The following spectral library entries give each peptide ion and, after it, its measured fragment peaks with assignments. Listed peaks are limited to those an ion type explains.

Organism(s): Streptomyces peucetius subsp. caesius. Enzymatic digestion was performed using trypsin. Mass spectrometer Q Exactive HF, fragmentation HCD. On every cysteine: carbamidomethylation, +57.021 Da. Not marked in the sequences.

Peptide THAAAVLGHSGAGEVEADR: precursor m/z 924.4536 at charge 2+
175.119|30 <y1>
195.088|17 <int. GH>
214.119|7 <int. AAA>
239.114|75 <b2>
292.141|9 <b3-H2O>
310.151|56 <b3>
361.183|14 <y3>
381.188|31 <b4>
434.214|10 <b5-H2O>
452.226|60 <b5>
533.279|14 <b6-H2O>
551.294|57 <b6>
589.290|15 <y5>
664.379|19 <b7>
721.404|8 <b8>
775.359|13 <y7>
805.394|24 <y17 2+>
846.392|11 <y8>
858.456|12 <b9>
903.416|24 <y9>
915.940|10 <prec-NH3 2+>
990.451|47 <y10>
1127.509|34 <y11>
1184.530|100 <y12>
1297.617|81 <y13>
1467.718|30 <y15>
1538.745|25 <y16>
1609.784|29 <y17>
Chance of being right: 99%